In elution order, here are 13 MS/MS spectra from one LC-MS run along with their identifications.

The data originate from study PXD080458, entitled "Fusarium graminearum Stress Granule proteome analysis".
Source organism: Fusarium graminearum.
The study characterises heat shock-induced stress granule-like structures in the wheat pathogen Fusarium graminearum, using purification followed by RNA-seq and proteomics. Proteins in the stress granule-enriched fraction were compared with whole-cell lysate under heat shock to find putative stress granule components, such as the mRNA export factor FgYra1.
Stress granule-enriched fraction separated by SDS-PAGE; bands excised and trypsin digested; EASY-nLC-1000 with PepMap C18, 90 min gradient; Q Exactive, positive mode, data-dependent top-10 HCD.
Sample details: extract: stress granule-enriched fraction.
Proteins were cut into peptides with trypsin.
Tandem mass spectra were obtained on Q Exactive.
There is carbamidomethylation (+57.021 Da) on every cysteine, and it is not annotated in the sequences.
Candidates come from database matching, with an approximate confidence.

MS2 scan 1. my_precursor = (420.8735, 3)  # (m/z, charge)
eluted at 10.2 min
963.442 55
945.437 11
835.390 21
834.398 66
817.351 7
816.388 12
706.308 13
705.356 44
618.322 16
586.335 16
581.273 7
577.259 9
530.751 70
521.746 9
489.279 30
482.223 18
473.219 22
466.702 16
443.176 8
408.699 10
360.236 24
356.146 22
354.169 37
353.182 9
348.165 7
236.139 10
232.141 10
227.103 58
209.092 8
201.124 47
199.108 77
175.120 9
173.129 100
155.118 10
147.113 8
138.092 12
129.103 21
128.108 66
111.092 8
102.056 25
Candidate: VTPEESEEGRK (prob. 0.99)
Precursor error: -0.5 ppm
Backbone bonds with an ion: 9 of 10
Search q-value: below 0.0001
Organism: Gibberella zeae
Observed mass: 1259.599 Da
Annotated peaks:
- y1, 147.113
- y3, 360.236
- y4, 489.279
- y5, 618.322
- y6, 705.356
- y6++, 353.182
- y7, 834.398
- y8, 963.442
- y8++, 482.223
- y9++, 530.751
- y9+++, 354.169
- y10++, 581.273
- b2, 201.124
- y1-H2O, 129.103
- y4-H2O++, 236.139
- y7-H2O, 816.388
- y7-H2O++, 408.699
- y8-H2O, 945.437
- y8-H2O++, 473.219
- y9-H2O++, 521.746
- a2, 173.129
- int(TP), 199.108
- int(PE-H2O), 209.092
- int(PE), 227.103
- int(PEE), 356.146
- int(PEES), 443.176
- imm(E), 102.056

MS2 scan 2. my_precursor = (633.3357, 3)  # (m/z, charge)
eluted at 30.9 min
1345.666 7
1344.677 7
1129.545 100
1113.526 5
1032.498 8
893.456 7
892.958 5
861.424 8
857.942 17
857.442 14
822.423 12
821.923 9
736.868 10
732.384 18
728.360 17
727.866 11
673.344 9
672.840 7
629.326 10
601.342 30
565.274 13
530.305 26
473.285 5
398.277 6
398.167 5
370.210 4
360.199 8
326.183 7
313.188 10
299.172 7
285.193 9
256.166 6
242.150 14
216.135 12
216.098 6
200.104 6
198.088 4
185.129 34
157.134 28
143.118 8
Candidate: LAAGLQSKPGNEMAGIQGR (prob. 0.99)
Precursor error: +0.7 ppm
Backbone bonds with an ion: 15 of 18
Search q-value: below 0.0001
Organism: Gibberella zeae
Observed mass: 1896.985 Da
Annotated peaks:
- y3, 360.199
- y4, 473.285
- y5, 530.305
- y6, 601.342
- y7, 732.384
- y8, 861.424
- y10, 1032.498
- y11, 1129.545
- y11++, 565.274
- y12++, 629.326
- y13, 1344.677
- y13++, 672.840
- y14++, 736.868
- y16++, 821.923
- y17++, 857.442
- y18++, 892.958
- b2, 185.129
- b3, 256.166
- b4, 313.188
- y14-H2O++, 727.866
- y14-NH3++, 728.360
- a2, 157.134
- a4, 285.193
- int(QS-H2O), 198.088
- int(AAG), 200.104
- int(QS), 216.098
- int(SK), 216.135
- int(LQ), 242.150
- int(GLQ), 299.172
- int(AGLQ), 370.210
- int(PGNE), 398.167
- y13++ 13C, 673.344
- y16++ 13C, 822.423
- y17++ 13C, 857.942
- y18++ 13C, 893.456

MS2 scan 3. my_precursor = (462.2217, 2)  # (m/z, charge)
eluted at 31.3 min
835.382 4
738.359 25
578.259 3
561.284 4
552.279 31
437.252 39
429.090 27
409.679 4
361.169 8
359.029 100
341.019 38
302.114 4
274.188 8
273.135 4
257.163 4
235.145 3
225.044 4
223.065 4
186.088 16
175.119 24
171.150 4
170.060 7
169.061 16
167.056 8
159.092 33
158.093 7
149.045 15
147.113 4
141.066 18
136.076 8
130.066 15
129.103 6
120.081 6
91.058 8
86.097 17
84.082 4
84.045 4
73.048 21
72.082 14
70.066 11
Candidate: ANWDYVR (prob. 0.99)
Precursor error: -0.9 ppm
Backbone bonds with an ion: 5 of 6
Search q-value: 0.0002
Organism: Gibberella zeae
Observed mass: 922.429 Da
Annotated peaks:
- y1, 175.119
- y2, 274.188
- y3, 437.252
- y4, 552.279
- y5, 738.359
- b2, 186.088
- y2-NH3, 257.163
- y5-NH3++, 361.169
- y6-NH3, 835.382
- b2-NH3, 169.061
- a2, 158.093
- int(WD), 302.114
- imm(V), 72.082
- imm(Y), 136.076
- imm(W), 159.092

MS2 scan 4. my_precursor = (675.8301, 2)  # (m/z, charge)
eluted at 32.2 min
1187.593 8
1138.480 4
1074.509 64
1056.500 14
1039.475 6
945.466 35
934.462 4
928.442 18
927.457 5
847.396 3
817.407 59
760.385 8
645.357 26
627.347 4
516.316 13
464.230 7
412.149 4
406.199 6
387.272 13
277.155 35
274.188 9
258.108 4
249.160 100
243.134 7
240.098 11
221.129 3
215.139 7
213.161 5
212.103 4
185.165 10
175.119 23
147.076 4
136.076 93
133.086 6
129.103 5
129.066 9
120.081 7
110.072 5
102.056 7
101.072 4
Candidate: YLEQGDEELVR (prob. 0.99)
Precursor error: -0.5 ppm
Backbone bonds with an ion: 10 of 10
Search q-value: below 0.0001
Organism: Gibberella zeae
Observed mass: 1349.646 Da
Annotated peaks:
- y1, 175.119
- y2, 274.188
- y3, 387.272
- y4, 516.316
- y5, 645.357
- y6, 760.385
- y7, 817.407
- y8, 945.466
- y9, 1074.509
- y10, 1187.593
- b2, 277.155
- b3, 406.199
- y5-H2O, 627.347
- y8-H2O, 927.457
- y8-NH3, 928.442
- y8-H2O++, 464.230
- y9-H2O, 1056.500
- a2, 249.160
- int(LV-CO), 185.165
- int(LV), 213.161
- int(LE-CO), 215.139
- int(EQ-H2O), 240.098
- int(LE), 243.134
- int(EQ), 258.108
- imm(Q), 101.072
- imm(E), 102.056
- imm(Y), 136.076

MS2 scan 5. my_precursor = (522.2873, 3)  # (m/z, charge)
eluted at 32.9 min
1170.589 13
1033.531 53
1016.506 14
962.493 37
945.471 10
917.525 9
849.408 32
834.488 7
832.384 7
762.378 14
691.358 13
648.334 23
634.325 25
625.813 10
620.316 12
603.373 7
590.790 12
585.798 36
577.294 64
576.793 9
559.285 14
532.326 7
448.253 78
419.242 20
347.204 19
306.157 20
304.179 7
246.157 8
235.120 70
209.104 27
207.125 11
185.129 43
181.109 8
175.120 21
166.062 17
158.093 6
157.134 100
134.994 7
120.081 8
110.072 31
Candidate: AIIPHALSNAETTAR (prob. 0.99)
Precursor error: +2.0 ppm
Backbone bonds with an ion: 13 of 14
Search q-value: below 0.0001
Observed mass: 1563.840 Da
Annotated peaks:
- y1, 175.120
- y2, 246.157
- y3, 347.204
- y4, 448.253
- y5, 577.294
- y6, 648.334
- y7, 762.378
- y8, 849.408
- y9, 962.493
- y10, 1033.531
- y11, 1170.589
- y11++, 585.798
- y12++, 634.325
- b2, 185.129
- b5, 532.326
- b9, 917.525
- y1-NH3, 158.093
- y5-H2O, 559.285
- y8-NH3, 832.384
- y9-NH3, 945.471
- y10-NH3, 1016.506
- y11-H2O++, 576.793
- y12-NH3++, 625.813
- a2, 157.134
- int(HA-CO), 181.109
- int(PH-CO), 207.125
- int(HA), 209.104
- int(PH), 235.120
- int(PHA), 306.157
- int(IPHA), 419.242
- int(PHALSN), 620.316
- imm(H), 110.072

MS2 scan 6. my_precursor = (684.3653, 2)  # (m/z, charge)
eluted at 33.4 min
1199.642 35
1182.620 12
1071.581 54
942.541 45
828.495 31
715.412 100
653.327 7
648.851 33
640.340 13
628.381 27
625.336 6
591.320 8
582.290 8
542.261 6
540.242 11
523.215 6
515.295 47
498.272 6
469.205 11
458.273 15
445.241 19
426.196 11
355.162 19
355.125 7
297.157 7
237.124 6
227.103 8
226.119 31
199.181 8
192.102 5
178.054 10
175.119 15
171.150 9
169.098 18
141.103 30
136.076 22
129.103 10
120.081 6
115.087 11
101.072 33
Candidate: APQENISLGPSVR (prob. 0.99)
Precursor error: -3.2 ppm
Backbone bonds with an ion: 10 of 12
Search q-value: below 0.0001
Organism: Gibberella zeae
Observed mass: 1366.716 Da
Annotated peaks:
- y1, 175.119
- y4, 458.273
- y5, 515.295
- y6, 628.381
- y7, 715.412
- y8, 828.495
- y9, 942.541
- y10, 1071.581
- y11, 1199.642
- y12++, 648.851
- b2, 169.098
- b3, 297.157
- b4, 426.196
- b5, 540.242
- b6, 653.327
- y5-NH3, 498.272
- y11-NH3, 1182.620
- y11-H2O++, 591.320
- y12-NH3++, 640.340
- b5-NH3, 523.215
- a2, 141.103
- a6, 625.336
- int(PQ), 226.119
- int(PQE), 355.162
- int(PQEN), 469.205
- int(PQENI), 582.290
- imm(Q), 101.072

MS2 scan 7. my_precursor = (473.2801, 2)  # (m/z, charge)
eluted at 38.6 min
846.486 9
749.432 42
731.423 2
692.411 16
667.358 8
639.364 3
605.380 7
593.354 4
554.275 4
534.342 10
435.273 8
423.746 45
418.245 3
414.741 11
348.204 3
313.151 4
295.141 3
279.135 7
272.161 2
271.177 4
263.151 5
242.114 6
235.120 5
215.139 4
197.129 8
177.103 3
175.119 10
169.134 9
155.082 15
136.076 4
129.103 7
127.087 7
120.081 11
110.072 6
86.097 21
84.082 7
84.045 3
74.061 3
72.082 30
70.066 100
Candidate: VPGSAVFLR (prob. 0.99)
Precursor error: +1.4 ppm
Backbone bonds with an ion: 7 of 8
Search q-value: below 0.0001
Organism: Gibberella zeae
Observed mass: 944.546 Da
Annotated peaks:
- y1, 175.119
- y3, 435.273
- y4, 534.342
- y5, 605.380
- y6, 692.411
- y7, 749.432
- y8, 846.486
- y8++, 423.746
- b2, 197.129
- y2-NH3, 271.177
- y3-NH3, 418.245
- y7-H2O, 731.423
- y8-H2O++, 414.741
- a2, 169.134
- int(PG-CO), 127.087
- int(PG), 155.082
- int(PGS), 242.114
- int(PGSA), 313.151
- imm(P), 70.066
- imm(V), 72.082
- imm(L/I), 86.097
- imm(F), 120.081

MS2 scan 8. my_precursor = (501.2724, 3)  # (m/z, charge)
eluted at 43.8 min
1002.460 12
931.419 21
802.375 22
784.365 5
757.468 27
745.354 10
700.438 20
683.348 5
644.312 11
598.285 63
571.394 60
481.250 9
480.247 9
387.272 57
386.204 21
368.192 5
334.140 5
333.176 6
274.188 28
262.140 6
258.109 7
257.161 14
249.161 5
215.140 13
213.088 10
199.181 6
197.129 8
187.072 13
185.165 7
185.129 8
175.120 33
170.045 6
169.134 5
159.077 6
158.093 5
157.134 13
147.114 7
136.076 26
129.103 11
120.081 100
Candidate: KGAEPDFGEALIVR (prob. 0.99)
Precursor error: +1.1 ppm
Backbone bonds with an ion: 10 of 13
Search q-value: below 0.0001
Organism: Gibberella zeae
Observed mass: 1500.795 Da
Annotated peaks:
- y1, 175.120
- y2, 274.188
- y3, 387.272
- y5, 571.394
- y6, 700.438
- b3, 257.161
- b4, 386.204
- b6, 598.285
- b7, 745.354
- b8, 802.375
- b9, 931.419
- b10, 1002.460
- y1-NH3, 158.093
- b4-H2O, 368.192
- b8-H2O, 784.365
- int(AL-CO), 157.134
- int(GE-CO), 159.077
- int(AL), 185.129
- int(GE), 187.072
- int(PD), 213.088
- int(GAE), 258.109
- int(FGE), 334.140
- imm(F), 120.081

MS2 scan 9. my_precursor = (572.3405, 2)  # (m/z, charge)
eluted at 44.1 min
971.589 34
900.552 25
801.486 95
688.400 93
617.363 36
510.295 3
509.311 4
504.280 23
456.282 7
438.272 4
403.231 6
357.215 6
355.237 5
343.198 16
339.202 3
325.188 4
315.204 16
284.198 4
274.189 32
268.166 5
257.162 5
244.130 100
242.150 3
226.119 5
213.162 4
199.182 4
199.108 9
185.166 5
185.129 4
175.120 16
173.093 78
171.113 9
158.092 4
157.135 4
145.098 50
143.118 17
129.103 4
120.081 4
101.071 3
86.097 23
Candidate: TAAVLAITEVR (prob. 0.99)
Precursor error: +0.5 ppm
Backbone bonds with an ion: 9 of 10
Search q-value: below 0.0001
Organism: Gibberella zeae
Observed mass: 1142.666 Da
Annotated peaks:
- y1, 175.120
- y2, 274.189
- y3, 403.231
- y4, 504.280
- y5, 617.363
- y6, 688.400
- y7, 801.486
- y8, 900.552
- y9, 971.589
- b2, 173.093
- b3, 244.130
- b4, 343.198
- b5, 456.282
- y1-NH3, 158.092
- y2-NH3, 257.162
- b3-H2O, 226.119
- b4-H2O, 325.188
- b5-H2O, 438.272
- b6-H2O, 509.311
- a2, 145.098
- a4, 315.204
- int(AV-CO), 143.118
- int(LA-CO), 157.135
- int(AV), 171.113
- int(LA), 185.129
- int(VL-CO), 185.166
- int(VL), 213.162
- int(AAV), 242.150
- int(AVL), 284.198
- int(AAVL), 355.237
- imm(L/I), 86.097

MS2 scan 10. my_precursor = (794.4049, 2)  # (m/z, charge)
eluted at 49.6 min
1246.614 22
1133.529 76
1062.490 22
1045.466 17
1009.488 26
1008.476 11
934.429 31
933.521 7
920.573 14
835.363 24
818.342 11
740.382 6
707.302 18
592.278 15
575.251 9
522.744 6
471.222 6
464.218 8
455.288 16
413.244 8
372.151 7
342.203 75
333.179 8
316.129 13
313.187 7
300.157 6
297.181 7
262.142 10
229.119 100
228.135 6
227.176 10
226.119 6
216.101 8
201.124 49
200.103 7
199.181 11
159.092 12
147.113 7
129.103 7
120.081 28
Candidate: DLLIAQVQDQMADK (prob. 0.99)
Precursor error: -1.4 ppm
Backbone bonds with an ion: 12 of 13
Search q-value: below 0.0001
Organism: Gibberella zeae
Observed mass: 1586.795 Da
Annotated peaks:
- y1, 147.113
- y2, 262.142
- y3, 333.179
- y4, 464.218
- y5, 592.278
- y6, 707.302
- y7, 835.363
- y8, 934.429
- y9, 1062.490
- y10, 1133.529
- y11, 1246.614
- b2, 229.119
- b3, 342.203
- b4, 455.288
- y1-H2O, 129.103
- y5-NH3, 575.251
- y7-NH3, 818.342
- y9-NH3, 1045.466
- y9-H2O++, 522.744
- a2, 201.124
- int(LL-CO), 199.181
- int(AQ), 200.103
- int(LL), 227.176
- int(QV), 228.135
- int(IAQ), 313.187
- int(QDQ), 372.151
- int(QVQD), 471.222

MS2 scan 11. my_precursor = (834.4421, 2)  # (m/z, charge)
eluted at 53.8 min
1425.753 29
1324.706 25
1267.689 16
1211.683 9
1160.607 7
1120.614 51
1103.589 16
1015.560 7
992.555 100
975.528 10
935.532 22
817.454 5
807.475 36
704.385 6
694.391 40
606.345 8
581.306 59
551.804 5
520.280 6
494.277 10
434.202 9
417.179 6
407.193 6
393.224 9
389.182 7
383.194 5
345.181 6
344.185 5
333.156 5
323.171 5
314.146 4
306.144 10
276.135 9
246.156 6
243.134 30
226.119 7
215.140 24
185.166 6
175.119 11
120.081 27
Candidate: IETGFQGQLISTFAR (prob. 0.99)
Precursor error: +1.1 ppm
Backbone bonds with an ion: 13 of 14
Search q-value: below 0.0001
Organism: Gibberella zeae
Observed mass: 1666.870 Da
Annotated peaks:
- y1, 175.119
- y2, 246.156
- y3, 393.224
- y4, 494.277
- y5, 581.306
- y6, 694.391
- y7, 807.475
- y8, 935.532
- y9, 992.555
- y10, 1120.614
- y11, 1267.689
- y12, 1324.706
- y13, 1425.753
- b2, 243.134
- b3, 344.185
- y9-NH3, 975.528
- y10-NH3, 1103.589
- y10-H2O++, 551.804
- b4-H2O, 383.194
- a2, 215.140
- int(FQ), 276.135
- int(TGF), 306.144
- int(QGQ), 314.146
- int(GFQ), 333.156
- int(STFA), 407.193
- int(TGFQ), 434.202
- imm(F), 120.081

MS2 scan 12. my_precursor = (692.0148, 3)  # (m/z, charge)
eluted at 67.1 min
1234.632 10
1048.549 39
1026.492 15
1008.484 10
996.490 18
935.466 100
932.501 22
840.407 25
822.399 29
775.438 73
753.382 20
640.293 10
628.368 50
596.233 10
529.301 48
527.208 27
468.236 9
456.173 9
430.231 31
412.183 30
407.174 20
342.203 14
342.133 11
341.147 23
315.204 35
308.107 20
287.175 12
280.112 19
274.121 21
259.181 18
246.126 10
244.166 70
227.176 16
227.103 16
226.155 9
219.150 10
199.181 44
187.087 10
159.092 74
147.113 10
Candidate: IIDPENASWLCFVVDAPK (prob. 0.99)
Precursor error: -0.7 ppm
Backbone bonds with an ion: 13 of 17
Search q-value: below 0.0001
Organism: Gibberella zeae
Observed mass: 2073.023 Da
Annotated peaks:
- y1, 147.113
- y2, 244.166
- y3, 315.204
- y4, 430.231
- y5, 529.301
- y6, 628.368
- y7, 775.438
- y8, 935.466
- y8++, 468.236
- y9, 1048.549
- y10, 1234.632
- b2, 227.176
- b3, 342.203
- b7, 753.382
- b8, 840.407
- b9, 1026.492
- y2-H2O, 226.155
- b8-H2O, 822.399
- b9-H2O, 1008.484
- a2, 199.181
- int(PE), 227.103
- int(SW-CO), 246.126
- int(SW), 274.121
- int(CF-CO), 280.112
- int(CF), 308.107
- int(PEN), 341.147
- int(DPE), 342.133
- int(CFV), 407.174
- int(PENA), 412.183
- int(DPEN), 456.173
- imm(W), 159.092

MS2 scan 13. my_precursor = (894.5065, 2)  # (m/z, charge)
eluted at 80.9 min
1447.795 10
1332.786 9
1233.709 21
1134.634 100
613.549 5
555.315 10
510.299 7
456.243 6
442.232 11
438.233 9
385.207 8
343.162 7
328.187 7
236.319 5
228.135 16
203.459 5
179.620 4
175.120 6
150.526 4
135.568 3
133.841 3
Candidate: AGVLDVVPFFLLNLDR (prob. 0.90)
Precursor error: +0.2 ppm
Backbone bonds with an ion: 6 of 15
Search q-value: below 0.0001
Organism: Gibberella zeae
Observed mass: 1786.998 Da
Annotated peaks:
- y1, 175.120
- y9, 1134.634
- y10, 1233.709
- y11, 1332.786
- y12, 1447.795
- b3, 228.135
- b5, 456.243
- b6, 555.315
- b5-H2O, 438.233
- int(VLD), 328.187
- int(NLD), 343.162
- int(GVLD), 385.207